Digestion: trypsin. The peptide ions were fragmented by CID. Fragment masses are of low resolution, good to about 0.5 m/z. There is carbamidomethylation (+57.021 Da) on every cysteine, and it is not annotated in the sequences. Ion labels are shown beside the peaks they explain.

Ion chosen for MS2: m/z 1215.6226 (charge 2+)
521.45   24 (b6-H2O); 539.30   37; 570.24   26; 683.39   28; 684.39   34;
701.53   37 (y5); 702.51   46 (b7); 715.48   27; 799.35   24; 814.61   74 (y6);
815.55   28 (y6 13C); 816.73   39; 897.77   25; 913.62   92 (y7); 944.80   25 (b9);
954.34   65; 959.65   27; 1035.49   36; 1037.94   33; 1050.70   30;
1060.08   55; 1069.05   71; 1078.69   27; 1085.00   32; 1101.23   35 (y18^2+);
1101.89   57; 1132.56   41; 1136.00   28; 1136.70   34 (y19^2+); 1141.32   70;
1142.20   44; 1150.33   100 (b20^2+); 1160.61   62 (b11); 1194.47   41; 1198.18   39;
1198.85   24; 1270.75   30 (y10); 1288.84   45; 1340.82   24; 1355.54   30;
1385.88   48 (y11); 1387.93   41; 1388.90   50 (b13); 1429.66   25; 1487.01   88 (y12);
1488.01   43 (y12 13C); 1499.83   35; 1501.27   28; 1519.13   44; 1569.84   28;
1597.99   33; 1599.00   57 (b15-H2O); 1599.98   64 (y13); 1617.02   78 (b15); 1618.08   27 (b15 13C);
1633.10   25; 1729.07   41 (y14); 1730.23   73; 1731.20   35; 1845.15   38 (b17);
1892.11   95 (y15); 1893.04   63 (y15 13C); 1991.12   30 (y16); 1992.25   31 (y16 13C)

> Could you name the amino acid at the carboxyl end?
L/I, that is, leucine or isoleucine.

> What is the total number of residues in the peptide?
Length: 21 residues.

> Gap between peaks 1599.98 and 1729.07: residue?
Gap of 129.09 observed, consistent with residue mass 129.04 for glutamate (E).

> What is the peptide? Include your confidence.
TGAPLVYELTDDLEVIDKYYL (confidence 99%)

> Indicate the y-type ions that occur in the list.
y5, y6, y7, y10, y11, y12, y13, y14, y15, y16, y18 and y19.

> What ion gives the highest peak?
m/z 1150.33 is b20^2+: the first 20 residues (TGAPLVYELTDDLEVIDKYY), charge 2+.

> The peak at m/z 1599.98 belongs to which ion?
Identity of m/z 1599.98: y13 - the last 13 residues (LTDDLEVIDKYYL), charge 1+.